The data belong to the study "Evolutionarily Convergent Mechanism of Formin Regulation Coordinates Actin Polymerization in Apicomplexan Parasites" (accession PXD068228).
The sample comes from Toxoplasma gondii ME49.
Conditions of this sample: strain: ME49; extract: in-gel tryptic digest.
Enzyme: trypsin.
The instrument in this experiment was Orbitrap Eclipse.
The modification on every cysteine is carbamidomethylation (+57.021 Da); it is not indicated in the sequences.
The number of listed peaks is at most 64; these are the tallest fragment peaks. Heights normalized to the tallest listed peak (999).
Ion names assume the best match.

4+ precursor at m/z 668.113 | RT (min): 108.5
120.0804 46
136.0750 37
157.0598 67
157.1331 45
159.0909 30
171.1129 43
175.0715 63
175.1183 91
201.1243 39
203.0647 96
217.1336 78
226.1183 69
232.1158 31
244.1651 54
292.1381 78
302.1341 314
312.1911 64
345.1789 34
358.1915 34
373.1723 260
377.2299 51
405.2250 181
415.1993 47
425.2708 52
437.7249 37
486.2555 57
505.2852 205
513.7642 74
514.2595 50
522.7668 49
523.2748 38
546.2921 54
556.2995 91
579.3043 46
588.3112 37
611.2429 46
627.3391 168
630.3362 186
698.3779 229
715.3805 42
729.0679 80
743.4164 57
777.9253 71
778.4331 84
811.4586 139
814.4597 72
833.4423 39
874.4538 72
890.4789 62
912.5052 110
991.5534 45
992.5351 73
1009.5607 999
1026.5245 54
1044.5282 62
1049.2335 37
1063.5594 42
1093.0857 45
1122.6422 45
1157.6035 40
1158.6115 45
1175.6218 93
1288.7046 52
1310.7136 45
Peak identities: y1 = 175.1183, y4 = 556.2995, y5 = 627.3391, y6 = 698.3779, y7 = 811.4586, y8 = 912.5052, y9 = 1009.5607, y9^2 = 505.2852, y10 = 1122.6422, y12 = 1310.7136, y14^2 = 777.9253, b2 = 203.0647, b3 = 302.1341, b4 = 373.1723, b5 = 486.2555, b9 = 890.4789, y9-H2O = 991.5534, y9-NH3 = 992.5351, y15-NH3^2 = 833.4423, a2 = 175.0715, a4 = 345.1789, int. VA = 171.1129, int. PQ = 226.1183, int. PGH = 292.1381, int. TLP = 312.1911, int. IPGH = 405.2250, int. PFSTL = 546.2921, int. PGHLPQ = 630.3362, Imm-F = 120.0804, y14^2 iso1 = 778.4331
Interpretation: SDVAIPGHLPQPFSTLPTLAAMLHR (confidence 0.99)
Modifications: none; Elemental formula: C121H193N33O33S; Monoisotopic mass: 2668.4159 Da; Matched intensity: 70%; Backbone bonds with an ion: 15 of 24; Neutral mass: 2668.423 Da